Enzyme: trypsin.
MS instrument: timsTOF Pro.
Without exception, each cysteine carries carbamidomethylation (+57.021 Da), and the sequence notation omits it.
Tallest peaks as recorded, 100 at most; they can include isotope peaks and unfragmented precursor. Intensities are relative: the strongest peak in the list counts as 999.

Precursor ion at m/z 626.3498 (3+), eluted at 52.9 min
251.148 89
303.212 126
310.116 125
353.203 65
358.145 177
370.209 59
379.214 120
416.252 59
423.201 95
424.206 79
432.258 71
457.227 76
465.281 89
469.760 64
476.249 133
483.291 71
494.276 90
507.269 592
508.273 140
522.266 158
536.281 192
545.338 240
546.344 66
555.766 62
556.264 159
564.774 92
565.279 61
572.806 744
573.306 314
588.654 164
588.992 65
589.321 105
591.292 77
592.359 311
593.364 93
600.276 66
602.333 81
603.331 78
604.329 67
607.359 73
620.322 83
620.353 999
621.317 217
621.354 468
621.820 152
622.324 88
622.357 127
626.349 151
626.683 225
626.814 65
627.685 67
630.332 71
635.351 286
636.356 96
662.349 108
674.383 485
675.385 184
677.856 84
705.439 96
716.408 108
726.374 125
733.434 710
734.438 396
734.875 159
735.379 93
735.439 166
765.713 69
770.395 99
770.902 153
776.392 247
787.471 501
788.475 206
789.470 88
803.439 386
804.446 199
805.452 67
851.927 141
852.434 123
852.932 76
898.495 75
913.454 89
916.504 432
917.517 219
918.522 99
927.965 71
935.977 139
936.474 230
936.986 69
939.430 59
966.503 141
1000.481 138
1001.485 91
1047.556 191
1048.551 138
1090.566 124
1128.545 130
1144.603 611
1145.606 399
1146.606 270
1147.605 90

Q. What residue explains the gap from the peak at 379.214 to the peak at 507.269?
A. Gap: 128.055 | Match: glutamine (Q) | Residue mass: 128.059

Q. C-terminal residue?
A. R, that is, arginine.

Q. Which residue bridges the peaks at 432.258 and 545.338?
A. A difference of 113.080 is observed; it matches leucine or isoleucine (L/I), residue mass 113.084.

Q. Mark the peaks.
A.
b2: 251.148
y2: 303.212
PME internal: 358.145
QQL internal: 370.209
b3: 379.214
y3: 432.258
QQLI internal: 483.291
b4: 507.269
b4 M+1: 508.273
y4: 545.338
y4 M+1: 546.344
y9^2: 572.806
y9^2 M+1: 573.306
y14^3: 588.654
y14^3 M+1: 588.992
y14^3 M+2: 589.321
a5: 592.359
a5 M+1: 593.364
b10^2: 602.333
b5: 620.353
b5 M+1: 621.354
b5 M+2: 622.357
parent^3: 626.349
parent^3 M+1: 626.683
y5: 674.383
y5 M+1: 675.385
a6: 705.439
b6-NH3: 716.408
b6: 733.434
b6 M+1: 734.438
b6 M+2: 735.439
y6: 787.471
y6 M+1: 788.475
y7-H2O: 898.495
y7: 916.504
y8: 1047.556
y8 M+1: 1048.551
b9: 1090.566
y9: 1144.603
y9 M+1: 1145.606
y9 M+2: 1146.606
y9 M+3: 1147.605

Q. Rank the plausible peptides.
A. LHQQLIPMELELEKR
Probability correct: 99%